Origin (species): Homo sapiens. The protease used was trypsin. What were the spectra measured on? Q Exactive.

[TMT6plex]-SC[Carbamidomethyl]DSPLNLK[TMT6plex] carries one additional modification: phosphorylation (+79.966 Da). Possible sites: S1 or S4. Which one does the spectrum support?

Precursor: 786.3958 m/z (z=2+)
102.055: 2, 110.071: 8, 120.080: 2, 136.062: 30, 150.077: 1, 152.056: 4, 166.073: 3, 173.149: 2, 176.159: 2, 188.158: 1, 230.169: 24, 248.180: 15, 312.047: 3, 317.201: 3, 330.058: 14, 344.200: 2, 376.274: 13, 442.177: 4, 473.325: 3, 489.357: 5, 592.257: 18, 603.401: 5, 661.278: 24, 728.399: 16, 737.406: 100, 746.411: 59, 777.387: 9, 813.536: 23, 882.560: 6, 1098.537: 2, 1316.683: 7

The peptide is [TMT6plex]-SC[Carbamidomethyl]DS[Phospho]PLNLK[TMT6plex], with the modification on S4. Putting the modification on S4 matches b1 at 317.201 and b3 at 592.257; putting it on S1 does not.

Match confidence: 99%
Peak identities: 230.169: cleaved tag | 317.201: b1 | 376.274: y1 | 489.357: y2 | 592.257: b3 | 603.401: y3 | 661.278: b4-H3PO4 | 737.406: prec-H3PO4(2+) | 777.387: prec-H2O(2+) | 813.536: y5 | 882.560: y6-H3PO4 | 1098.537: b8-H3PO4